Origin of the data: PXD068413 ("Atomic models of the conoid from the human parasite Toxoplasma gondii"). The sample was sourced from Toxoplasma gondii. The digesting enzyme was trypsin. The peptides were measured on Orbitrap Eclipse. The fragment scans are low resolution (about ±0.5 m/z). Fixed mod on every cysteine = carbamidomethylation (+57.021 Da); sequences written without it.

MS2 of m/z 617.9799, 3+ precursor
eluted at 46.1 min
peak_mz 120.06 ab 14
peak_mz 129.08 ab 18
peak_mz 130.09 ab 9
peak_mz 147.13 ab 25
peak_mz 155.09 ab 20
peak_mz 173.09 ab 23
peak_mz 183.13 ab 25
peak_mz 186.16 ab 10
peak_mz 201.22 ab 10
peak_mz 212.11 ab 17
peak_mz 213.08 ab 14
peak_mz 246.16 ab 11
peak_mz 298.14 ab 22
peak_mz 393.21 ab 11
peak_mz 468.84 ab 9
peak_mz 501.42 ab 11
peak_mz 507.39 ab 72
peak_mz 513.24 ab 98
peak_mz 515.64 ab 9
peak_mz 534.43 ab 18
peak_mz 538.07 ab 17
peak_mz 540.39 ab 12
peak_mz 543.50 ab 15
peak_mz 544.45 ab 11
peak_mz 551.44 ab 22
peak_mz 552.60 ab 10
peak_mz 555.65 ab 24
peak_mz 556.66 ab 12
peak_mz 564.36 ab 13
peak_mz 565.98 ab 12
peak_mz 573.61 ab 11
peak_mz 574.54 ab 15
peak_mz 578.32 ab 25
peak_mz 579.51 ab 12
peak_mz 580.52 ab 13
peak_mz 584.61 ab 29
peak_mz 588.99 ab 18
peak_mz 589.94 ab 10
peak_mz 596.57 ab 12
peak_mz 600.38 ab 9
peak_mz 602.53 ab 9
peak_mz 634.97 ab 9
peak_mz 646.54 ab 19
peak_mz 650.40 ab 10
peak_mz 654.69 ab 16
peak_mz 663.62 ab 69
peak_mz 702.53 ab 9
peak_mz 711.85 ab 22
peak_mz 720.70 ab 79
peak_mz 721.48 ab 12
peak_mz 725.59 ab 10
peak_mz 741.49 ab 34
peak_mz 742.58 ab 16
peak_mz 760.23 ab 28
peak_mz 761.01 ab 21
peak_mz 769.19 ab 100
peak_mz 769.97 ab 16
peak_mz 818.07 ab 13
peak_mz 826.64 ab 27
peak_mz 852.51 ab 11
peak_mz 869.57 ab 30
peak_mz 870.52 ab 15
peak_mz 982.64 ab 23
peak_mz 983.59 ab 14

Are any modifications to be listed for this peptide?
None.

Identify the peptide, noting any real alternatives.
EADPNGTGKIQYANFVK
ID confidence: 99%

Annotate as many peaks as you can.
* 147.13 = y1 +K
* 246.16 = y2 +V
* 393.21 = y3 +F
* 507.39 = y4 +N
* 578.32 = y5 +A
* 741.49 = y6 +Y
* 869.57 = y7 +Q
* 982.64 = y8 +I
* 584.61 = y10²⁺ +GK
* 634.97 = y11²⁺ +T
* 663.62 = y12²⁺ +G
* 720.70 = y13²⁺ +N
* 769.19 = y14²⁺ +P
* 513.24 = y14³⁺
* 826.64 = y15²⁺ +D
* 201.22 = b2 +EA
* 183.13 = b2-H2O
* 852.51 = y7-NH3 or b9-H2O
* 120.06 = imm(F)
* 579.51 = y5 isotope
* 742.58 = y6 isotope

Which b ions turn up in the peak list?
b2.

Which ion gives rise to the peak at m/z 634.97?
Peak m/z 634.97 -> y11²⁺: the last 11 residues (TGKIQYANFVK), charge 2+.